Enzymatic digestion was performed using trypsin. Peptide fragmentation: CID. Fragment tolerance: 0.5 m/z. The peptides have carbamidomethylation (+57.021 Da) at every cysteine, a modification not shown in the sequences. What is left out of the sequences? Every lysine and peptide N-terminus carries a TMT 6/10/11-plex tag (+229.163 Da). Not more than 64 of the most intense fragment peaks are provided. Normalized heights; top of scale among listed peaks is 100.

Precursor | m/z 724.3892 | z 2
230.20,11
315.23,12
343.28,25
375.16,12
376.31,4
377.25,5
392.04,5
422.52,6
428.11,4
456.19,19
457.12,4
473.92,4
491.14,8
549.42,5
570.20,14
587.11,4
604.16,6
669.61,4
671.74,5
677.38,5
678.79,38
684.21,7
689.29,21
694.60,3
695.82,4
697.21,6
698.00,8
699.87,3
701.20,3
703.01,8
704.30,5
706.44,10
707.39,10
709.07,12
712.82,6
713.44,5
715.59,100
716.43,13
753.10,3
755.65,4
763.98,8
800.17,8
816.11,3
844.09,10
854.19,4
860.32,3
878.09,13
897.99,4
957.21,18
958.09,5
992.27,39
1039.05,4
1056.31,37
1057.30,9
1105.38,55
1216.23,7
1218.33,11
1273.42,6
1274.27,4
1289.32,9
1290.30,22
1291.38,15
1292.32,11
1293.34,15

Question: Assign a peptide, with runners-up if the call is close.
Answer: LINNCLVCGR [99%]

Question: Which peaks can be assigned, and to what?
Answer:
mz,ion
392.04,y3
491.14,y4
604.16,y5
878.09,y7
992.27,y8
1105.38,y9
343.28,b1
456.19,b2
570.20,b3
684.21,b4
844.09,b5
957.21,b6
1056.31,b7
1273.42,b9
587.11,y5-17
860.32,y7-18
315.23,a1
428.11,a2
715.59,p-18^2
457.12,b2 isotope
958.09,b6 isotope
1057.30,b7 isotope
1274.27,b9 isotope

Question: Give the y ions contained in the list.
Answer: y3, y4, y5, y7, y8 and y9.

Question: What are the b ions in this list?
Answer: b1, b2, b3, b4, b5, b6, b7 and b9.